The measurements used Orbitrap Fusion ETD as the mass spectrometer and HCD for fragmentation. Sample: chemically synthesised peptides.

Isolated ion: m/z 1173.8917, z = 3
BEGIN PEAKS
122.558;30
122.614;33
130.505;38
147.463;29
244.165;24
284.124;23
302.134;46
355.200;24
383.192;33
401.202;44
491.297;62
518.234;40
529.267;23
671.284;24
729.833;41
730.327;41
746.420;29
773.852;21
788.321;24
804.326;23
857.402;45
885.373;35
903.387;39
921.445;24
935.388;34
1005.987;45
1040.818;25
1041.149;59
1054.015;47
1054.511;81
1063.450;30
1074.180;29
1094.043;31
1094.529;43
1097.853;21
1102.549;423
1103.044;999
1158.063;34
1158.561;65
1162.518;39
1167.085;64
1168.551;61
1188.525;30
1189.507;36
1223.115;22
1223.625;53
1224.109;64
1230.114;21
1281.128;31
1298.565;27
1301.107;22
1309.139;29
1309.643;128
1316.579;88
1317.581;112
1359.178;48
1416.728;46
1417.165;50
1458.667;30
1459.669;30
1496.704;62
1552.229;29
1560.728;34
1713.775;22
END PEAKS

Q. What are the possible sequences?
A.
- ETAVQC[Carbamidomethyl]DVGDLQPPPAKPASPAQVQSSQDGGC[Carbamidomethyl]PK (prob. 0.99)

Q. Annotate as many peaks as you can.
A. 244.165 y2, 284.124 b3-H2O, 302.134 b3, 383.192 b4-H2O, 401.202 b4, 491.297 internal-PPPAK, 518.234 y5, 529.267 b5, 671.284 b6-H2O, 729.833 y14^2, 730.327 y14^2+i, 804.326 b7, 857.402 y17^2, 885.373 b8-H2O, 903.387 b8, 921.445 y18^2, 935.388 y9, 1054.015 y21^2, 1054.511 y21^2+i, 1063.450 y10, 1094.043 y22-NH3^2, 1094.529 y22-NH3^2+i, 1102.549 y22^2, 1103.044 y22^2+i, 1158.063 y23-NH3^2, 1158.561 y23-NH3^2+i, 1162.518 y11, 1188.525 b11, 1223.115 y24^2, 1223.625 y24^2+i, 1224.109 y24^2+2i, 1298.565 b12-H2O, 1309.139 y26^2, 1316.579 b12, 1317.581 b12+i, 1458.667 y14, 1459.669 y14+i, 1713.775 y17

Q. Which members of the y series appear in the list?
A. y2, y5, y9, y10, y11, y14, y17, y18, y21, y22, y24 and y26.

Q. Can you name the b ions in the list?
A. b3, b4, b5, b7, b8, b11 and b12.

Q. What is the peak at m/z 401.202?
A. The peak at m/z 401.202 is the ion b4, which here means the first 4 residues (ETAV), charge 1+.

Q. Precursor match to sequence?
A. The expected m/z is 1173.8875, making the error +3.6 ppm.